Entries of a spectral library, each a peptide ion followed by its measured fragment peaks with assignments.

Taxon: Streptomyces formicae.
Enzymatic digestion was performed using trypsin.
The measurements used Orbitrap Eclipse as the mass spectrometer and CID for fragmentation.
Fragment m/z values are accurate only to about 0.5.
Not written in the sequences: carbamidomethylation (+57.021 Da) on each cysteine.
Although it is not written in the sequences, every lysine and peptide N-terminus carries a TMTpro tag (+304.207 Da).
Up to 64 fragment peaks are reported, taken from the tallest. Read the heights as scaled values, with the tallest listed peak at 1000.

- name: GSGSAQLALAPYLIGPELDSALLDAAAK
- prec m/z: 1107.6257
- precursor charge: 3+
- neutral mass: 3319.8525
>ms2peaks
451.32(237) = y1+
453.24(76) = b7++
488.76(67) = b8++
522.33(271) = y2+
580.82(120) = b10++
581.32(73)
593.42(117) = y3+
664.40(109) = y4+ or b5+
767.75(107)
779.45(261) = y5+
780.47(76) = y5+ M+1
809.39(65) = y13++
809.90(106)
837.94(73) = y14++
892.55(160) = y6+
893.71(99) = y6+ M+1
960.54(85)
976.48(109) = b8+
985.44(84)
986.46(386)
987.49(149)
1005.54(74) = y7+
1073.03(108)
1081.16(109)
1081.58(179) = y18++
1082.03(142)
1082.52(109)
1083.39(77)
1089.57(393) = b9+
1089.97(64)
1090.56(251)
1153.49(106)
1154.56(69)
1160.68(1000) = b10+
1161.64(664) = b10+ M+1
1162.30(104)
1162.75(69)
1224.60(68)
1269.64(67)
1270.61(75)
1272.04(77) = b23++
1278.62(105) = y10+
1365.18(88) = y24++ or b25++
1400.64(216) = b26++
1401.11(144)
1420.75(73) = b12+
1436.23(150) = b27++
1436.70(204) = y26++
1568.84(77)
1569.71(77)
1617.89(165) = y13+
1618.85(130) = y13+ M+1
1639.80(101)
1640.84(149)
1641.79(69)
1646.94(504) = b14+
1647.90(430) = b14+ M+1
1648.84(150)
1674.94(168) = y14+
1675.84(183) = y14+ M+1
1703.98(101) = b15+
1704.85(127) = b15+ M+1
1711.86(222)
1782.87(71)
Posterior probability: 0.99